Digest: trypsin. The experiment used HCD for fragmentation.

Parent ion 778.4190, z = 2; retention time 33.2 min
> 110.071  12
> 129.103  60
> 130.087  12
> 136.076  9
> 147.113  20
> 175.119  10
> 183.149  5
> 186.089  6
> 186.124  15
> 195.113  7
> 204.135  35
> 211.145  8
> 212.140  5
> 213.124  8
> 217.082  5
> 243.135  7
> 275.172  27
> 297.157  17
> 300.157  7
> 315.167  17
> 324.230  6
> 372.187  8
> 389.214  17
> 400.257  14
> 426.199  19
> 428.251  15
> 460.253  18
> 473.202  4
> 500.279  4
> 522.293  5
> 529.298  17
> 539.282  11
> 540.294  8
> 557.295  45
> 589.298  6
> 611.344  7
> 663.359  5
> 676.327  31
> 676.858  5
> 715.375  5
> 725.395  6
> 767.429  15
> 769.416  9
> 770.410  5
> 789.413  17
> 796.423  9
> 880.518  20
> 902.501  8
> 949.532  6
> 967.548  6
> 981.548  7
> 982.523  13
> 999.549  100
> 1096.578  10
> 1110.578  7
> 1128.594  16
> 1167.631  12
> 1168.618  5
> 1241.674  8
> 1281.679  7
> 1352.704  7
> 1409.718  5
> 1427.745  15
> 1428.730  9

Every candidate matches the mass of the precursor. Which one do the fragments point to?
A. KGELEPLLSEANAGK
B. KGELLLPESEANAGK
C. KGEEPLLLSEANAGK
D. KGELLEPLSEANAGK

Best fit: A
Looking at matched b and y ions, we get 26 for A, 21 for B, 22 for C and 23 for D.

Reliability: 0.99
Fragment matches:
147.113  y1
204.135  y2
275.172  y3
389.214  y4
460.253  y5
589.298  y6
676.327  y7
789.413  y8
902.501  y9
999.549  y10
500.279  y10(2+)
1128.594  y11
1241.674  y12
1427.745  y14
186.124  b2
315.167  b3
428.251  b4
557.295  b5
767.429  b7
880.518  b8
967.548  b9
1167.631  b11
1281.679  b12
1352.704  b13
676.858  b13(2+)
1409.718  b14
129.103  y1-H2O
130.087  y1-NH3
372.187  y4-NH3
981.548  y10-H2O
982.523  y10-NH3
1110.578  y11-H2O
297.157  b3-H2O
539.282  b5-H2O
949.532  b9-H2O
400.257  a4
529.298  a5
769.416  precursor-H2O(2+)
183.149  internal PL-CO
186.089  internal AN
211.145  internal PL
217.082  internal SE
243.135  internal EL
300.157  internal GEL
324.230  internal PLL
611.344  internal PLLSEA